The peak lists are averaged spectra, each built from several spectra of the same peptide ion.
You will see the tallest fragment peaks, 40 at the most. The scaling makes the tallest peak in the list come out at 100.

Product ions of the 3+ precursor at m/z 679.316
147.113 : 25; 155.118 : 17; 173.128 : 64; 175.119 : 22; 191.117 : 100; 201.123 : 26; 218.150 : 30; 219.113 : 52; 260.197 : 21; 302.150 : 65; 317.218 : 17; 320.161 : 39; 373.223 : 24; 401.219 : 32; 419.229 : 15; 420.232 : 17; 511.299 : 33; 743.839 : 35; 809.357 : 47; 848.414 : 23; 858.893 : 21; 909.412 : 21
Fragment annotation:
  147.113 y1 +K
  218.150 y2 +A
  317.218 y3 +V
  511.299 y5 +GH
  743.839 y13++
  809.357 y14++ +M
  858.893 y15++ +V
  909.412 y16++ +T
  219.113 b2 +AF
  320.161 b3 +T
  419.229 b4 +V
  201.123 y2-NH3
  302.150 b3-H2O
  401.219 b4-H2O
  191.117 a2
Proposed peptide: AFTVMSC[Carbamidomethyl]DNVREN[Deamidated]GHVAK
Match confidence: 85%
Competing matches: AFTVMSC[Carbamidomethyl]DN[Deamidated]VRENGHVAK [5%]
Modified residues: carbamidomethylation on C7 and deamidation on N13; Chemical formula: C84H134N26O29S2; Intensity explained: 75%; Organism: Escherichia coli

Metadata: The sample derives from Escherichia coli. Fragmentation: HCD.